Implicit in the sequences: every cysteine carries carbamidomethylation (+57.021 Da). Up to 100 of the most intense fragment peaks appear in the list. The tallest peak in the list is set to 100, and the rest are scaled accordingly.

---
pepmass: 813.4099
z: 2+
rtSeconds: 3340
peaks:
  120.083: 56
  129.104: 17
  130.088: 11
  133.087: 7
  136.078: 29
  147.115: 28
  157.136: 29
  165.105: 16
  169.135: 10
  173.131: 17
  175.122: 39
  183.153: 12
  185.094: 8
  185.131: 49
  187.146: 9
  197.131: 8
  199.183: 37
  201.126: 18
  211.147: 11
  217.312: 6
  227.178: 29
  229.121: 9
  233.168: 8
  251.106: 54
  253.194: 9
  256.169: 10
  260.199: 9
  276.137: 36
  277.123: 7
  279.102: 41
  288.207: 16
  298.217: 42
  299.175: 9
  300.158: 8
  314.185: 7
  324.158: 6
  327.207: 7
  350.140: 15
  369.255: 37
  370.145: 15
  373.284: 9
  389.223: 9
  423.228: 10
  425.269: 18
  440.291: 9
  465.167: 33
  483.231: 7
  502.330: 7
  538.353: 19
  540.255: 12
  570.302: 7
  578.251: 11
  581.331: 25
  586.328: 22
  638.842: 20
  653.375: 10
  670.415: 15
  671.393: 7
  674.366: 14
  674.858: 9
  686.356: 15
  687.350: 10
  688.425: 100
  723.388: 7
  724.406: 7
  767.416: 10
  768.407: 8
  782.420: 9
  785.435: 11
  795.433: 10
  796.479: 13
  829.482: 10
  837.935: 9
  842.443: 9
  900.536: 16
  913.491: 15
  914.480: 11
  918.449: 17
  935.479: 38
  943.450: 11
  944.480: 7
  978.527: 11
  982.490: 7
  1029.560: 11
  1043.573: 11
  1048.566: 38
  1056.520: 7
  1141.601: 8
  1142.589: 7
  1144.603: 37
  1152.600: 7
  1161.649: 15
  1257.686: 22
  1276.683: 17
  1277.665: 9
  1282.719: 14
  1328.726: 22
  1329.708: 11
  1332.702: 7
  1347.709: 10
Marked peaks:
m/z 136.078: imm(Y)
m/z 175.122: y1
m/z 251.106: a2
m/z 279.102: b2
m/z 288.207: y2
m/z 300.158: internal ADL
m/z 350.140: b3
m/z 425.269: y3
m/z 465.167: b4
m/z 538.353: y4
m/z 578.251: b5
m/z 581.331: y9++
m/z 638.842: y10++
m/z 653.375: y5
m/z 674.366: y11++
m/z 782.420: y6
m/z 918.449: y7-NH3
m/z 935.479: y7
m/z 1048.566: y8
m/z 1161.649: y9
m/z 1276.683: y10
m/z 1329.708: y11-H2O
m/z 1347.709: y11
Proposed peptide: DYADLLH[Oxidation]EDLHIR
Assignment confidence: 0.90
PTMs: oxidation on H7
Molecular formula: C71H108N20O24
Theoretical neutral mass: 1624.7845 Da
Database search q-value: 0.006
Protein: Small ribosomal subunit protein uS3 (rpsC, A0A1D2KUI7)
Stretches of unproven order: D1-Y2

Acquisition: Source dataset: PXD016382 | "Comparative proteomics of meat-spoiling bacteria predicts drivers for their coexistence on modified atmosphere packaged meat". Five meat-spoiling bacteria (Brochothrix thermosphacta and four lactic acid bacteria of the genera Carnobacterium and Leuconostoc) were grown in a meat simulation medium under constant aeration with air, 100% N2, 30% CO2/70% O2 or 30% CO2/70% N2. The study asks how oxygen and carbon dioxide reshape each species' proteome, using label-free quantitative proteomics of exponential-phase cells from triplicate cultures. The sample: material: bacterial cells; medium: meat simulation medium; time: exponential growth phase. For digestion, trypsin was used. Fragmentation by HCD; spectra measured on Q Exactive HF-X.